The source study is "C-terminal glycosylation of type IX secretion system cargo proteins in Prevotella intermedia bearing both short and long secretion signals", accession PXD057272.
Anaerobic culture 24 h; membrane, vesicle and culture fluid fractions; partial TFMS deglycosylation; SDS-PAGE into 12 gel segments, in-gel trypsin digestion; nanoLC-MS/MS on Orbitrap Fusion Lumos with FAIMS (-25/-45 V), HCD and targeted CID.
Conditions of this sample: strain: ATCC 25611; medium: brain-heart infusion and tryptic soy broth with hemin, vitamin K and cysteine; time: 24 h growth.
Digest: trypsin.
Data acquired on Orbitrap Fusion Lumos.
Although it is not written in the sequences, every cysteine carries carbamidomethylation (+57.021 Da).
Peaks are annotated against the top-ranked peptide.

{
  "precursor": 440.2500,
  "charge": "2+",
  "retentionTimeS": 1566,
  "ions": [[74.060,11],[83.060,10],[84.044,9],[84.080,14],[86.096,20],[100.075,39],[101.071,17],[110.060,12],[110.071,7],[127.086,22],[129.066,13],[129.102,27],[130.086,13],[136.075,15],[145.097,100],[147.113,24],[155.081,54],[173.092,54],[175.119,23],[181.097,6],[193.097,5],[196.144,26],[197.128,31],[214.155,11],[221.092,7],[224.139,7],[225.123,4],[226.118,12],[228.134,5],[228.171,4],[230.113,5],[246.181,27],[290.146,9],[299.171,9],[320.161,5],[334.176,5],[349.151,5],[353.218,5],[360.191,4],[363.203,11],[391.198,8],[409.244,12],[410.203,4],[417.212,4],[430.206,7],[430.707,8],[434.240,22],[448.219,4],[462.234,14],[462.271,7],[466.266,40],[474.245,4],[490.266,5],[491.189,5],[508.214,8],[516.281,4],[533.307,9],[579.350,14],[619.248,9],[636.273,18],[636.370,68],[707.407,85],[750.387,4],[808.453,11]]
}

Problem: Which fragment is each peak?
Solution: y1 147.113; y2 246.181; y3 409.244; y4 466.266; y5 579.350; y6 636.370; y7 707.407; y8 808.453; b2 173.092; y1-H2O 129.102; y1-NH3 130.086; y2-H2O 228.171; y4-NH3++ 225.123; b2-H2O 155.081; b3-H2O 226.118; a2 145.097; int AG-CO 101.071; int AG 129.066; int GY-CO 193.097; int GY 221.092; int GLG 228.134; int TAG 230.113; int AGLG 299.171; int GYV 320.161; int LGY 334.176; int GLGY 391.198; imm T 74.060; imm K-NH3 84.080; imm L/I 86.096; imm Y 136.075

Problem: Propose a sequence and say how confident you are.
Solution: ATAGLGYVK
Posterior probability: 0.99

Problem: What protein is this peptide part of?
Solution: Alpha-2-macroglobulin (CLI71_08720, A0A2A6EEH8), residues 1683 to 1691 (other genes whose proteins hold it: 12).